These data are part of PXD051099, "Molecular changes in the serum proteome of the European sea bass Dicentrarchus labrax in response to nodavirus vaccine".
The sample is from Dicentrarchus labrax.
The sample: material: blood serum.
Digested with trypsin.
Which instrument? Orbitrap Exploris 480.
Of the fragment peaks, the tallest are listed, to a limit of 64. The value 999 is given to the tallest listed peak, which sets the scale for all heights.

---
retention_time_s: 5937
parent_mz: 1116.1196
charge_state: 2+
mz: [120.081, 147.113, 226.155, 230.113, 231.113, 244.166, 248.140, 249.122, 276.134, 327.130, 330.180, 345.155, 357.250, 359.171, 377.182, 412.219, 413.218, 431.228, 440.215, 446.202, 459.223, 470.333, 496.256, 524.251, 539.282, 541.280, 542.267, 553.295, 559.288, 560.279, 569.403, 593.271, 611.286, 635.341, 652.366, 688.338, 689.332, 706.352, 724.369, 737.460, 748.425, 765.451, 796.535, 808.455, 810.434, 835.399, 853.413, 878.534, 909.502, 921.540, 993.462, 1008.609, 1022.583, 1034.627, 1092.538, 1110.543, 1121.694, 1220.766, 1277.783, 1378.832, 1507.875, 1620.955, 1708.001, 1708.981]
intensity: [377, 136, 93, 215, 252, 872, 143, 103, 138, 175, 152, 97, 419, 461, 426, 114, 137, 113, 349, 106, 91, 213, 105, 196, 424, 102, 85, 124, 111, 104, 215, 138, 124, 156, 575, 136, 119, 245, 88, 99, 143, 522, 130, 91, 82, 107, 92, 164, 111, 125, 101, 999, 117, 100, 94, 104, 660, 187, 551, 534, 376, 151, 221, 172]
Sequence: FTQFSLETGVLPDNIVILPK [near certain, 99%]
Molecular formula: C105H167N23O30
Theoretical neutral mass: 2230.2249 Da
Mass error: -0.1 ppm
Explained intensity: 76%
Cleavages seen: 16 of 19
Protein match: Lipocalin (LIPO, E6ZIH5)
Location: 157-176
Measured neutral mass: 2230.225 Da
Assignments: y9 = 1008.61, y2 = 244.17, y10 = 1121.69, PDNIVI internal = 652.37, y12 = 1277.78, y13 = 1378.83, b3-H2O = 359.17, b3 = 377.18, PDNIV internal = 539.28, y3 = 357.25, imm F = 120.08, y14 = 1507.88, LPDN internal = 440.22, b2-H2O = 231.11, b6-H2O = 706.35, y16 = 1708.00, y5 = 569.40, TQ internal = 230.11, y4 = 470.33, b4 = 524.25, y11 = 1220.77, PDN internal = 327.13, y15 = 1620.96, QF-CO internal = 248.14, QF internal = 276.13, b5-H2O = 593.27, y1 = 147.11, y7 = 796.54, b5 = 611.29, b7-H2O = 835.40, a4 = 496.26, b10 = 1110.54, b2 = 249.12, b9-H2O = 993.46, b10-H2O = 1092.54, y2-H2O = 226.16, b7 = 853.41, b6 = 724.37